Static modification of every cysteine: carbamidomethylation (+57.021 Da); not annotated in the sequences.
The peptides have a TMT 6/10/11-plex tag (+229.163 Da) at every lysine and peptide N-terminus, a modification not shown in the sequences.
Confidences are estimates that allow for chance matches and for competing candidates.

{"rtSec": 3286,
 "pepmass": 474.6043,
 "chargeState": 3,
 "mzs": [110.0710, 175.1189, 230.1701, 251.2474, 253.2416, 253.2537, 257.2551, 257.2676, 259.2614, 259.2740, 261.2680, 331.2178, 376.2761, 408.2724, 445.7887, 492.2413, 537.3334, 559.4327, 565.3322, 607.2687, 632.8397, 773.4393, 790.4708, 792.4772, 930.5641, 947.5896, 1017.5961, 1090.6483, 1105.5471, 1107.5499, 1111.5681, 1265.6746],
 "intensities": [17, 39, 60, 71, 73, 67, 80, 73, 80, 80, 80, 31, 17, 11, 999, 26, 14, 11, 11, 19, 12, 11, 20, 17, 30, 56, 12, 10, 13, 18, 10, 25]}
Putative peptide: KLDDSTER, 90%
Modifications: only the fixed ones
Chemical formula: C54[13C]8H106N14[15N]2O21
Calculated monoisotopic mass: 1420.7928 Da
Precursor mass error: -1.2 ppm
Intensity explained: 10%
Bond coverage: 4 of 7
Measured neutral mass: 1420.791 Da
Identified fragments: y1 175.1189 | y4 492.2413 | y5 607.2687 | b3^2 408.2724 | b4 930.5641 | b5 1017.5961 | a1 559.4327 | tag ion 230.1701

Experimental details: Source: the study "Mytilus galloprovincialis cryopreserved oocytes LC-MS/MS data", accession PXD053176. The sample analysed here came from Mytilus galloprovincialis. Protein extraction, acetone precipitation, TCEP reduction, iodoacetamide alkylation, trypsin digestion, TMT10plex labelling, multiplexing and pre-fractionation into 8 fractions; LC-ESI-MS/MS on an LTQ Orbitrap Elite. The protein sample was treated with trypsin for digestion. The peptides were measured on LTQ Orbitrap Elite.